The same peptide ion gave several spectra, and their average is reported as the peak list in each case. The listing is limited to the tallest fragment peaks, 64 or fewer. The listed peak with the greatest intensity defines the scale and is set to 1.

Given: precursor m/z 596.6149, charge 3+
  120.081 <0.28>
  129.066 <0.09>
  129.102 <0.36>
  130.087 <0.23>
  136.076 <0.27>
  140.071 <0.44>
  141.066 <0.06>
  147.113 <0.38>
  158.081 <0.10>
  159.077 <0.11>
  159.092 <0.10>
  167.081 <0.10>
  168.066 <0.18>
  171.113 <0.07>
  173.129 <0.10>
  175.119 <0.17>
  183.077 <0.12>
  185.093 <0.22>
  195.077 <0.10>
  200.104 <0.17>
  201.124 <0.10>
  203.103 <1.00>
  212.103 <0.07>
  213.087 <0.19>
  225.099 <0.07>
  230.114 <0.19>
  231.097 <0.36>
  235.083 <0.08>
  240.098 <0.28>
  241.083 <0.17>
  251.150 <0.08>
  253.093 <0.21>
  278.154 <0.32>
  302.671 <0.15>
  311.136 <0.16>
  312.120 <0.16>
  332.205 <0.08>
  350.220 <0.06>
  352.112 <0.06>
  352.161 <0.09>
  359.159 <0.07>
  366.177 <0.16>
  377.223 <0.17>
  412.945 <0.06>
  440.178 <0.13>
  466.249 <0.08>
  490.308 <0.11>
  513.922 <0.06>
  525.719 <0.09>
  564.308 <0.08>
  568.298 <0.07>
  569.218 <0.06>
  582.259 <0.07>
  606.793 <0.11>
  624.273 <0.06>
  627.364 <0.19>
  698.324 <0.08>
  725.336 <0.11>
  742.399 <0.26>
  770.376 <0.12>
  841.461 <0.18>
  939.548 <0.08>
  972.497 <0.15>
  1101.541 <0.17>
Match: TEQEAQEMVDHLVMK 99%
Mods: none | Calculated mass: 1786.8230 Da | Explained intensity: 46% | Protein match: Formate acetyltransferase 1 (pflB, P09373) | Location: 298-312 | Organism: Escherichia coli | Residues whose order the peaks leave open: T1-E2, E4-Q6
Identified fragments:
y(1)-H2O: 129.102
y(1)-NH3: 130.087
y(1): 147.113
a(2): 203.103
b(2)-H2O: 213.087
b(2): 231.097
y(2): 278.154
int. HLV: 350.220
int. VDH: 352.161
b(3): 359.159
int. DHL: 366.177
y(3): 377.223
y(4): 490.308
y(10)-NH3++: 606.793
y(5): 627.364
y(6): 742.399
y(13)-H2O++: 770.376
y(7): 841.461
y(8): 972.497
y(9): 1101.541

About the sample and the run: Derived from Escherichia coli. The fragments were produced by HCD.